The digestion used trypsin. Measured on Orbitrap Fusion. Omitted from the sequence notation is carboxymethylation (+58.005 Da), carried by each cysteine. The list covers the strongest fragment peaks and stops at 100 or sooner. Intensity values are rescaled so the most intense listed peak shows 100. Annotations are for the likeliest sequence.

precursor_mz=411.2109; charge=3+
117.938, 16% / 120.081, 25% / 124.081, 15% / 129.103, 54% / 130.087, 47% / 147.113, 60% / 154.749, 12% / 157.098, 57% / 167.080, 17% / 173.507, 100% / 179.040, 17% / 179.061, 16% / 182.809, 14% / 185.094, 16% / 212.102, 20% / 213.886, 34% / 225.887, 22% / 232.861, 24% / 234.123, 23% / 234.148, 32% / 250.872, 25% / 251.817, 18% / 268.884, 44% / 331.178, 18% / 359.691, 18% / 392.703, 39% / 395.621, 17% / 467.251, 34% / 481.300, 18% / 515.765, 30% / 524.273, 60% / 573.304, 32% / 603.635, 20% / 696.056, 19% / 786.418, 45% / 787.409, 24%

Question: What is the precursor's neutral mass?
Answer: 1230.611 Da, i.e. (m/z − 1.00728) × 3.

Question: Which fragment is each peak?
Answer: 147.113 = y1 | 234.148 = y2 | 573.304 = y6 | 786.418 = y8 | 467.251 = y9++ | 524.273 = y10++ | 185.094 = b2 | 129.103 = y1-H2O | 130.087 = y1-NH3 | 515.765 = y10-NH3++ | 167.080 = b2-H2O | 157.098 = a2 | 212.102 = int. PN | 120.081 = Imm-F

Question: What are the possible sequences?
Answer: SPNFGRPGNASK
Match probability: 99%

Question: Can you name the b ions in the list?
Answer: b2.

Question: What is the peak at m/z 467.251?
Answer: That's y9++ at m/z 467.251, in other words the last 9 residues (FGRPGNASK), charge 2+.

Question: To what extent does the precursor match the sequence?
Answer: The computed m/z is 411.2108; the error is therefore +0.3 ppm.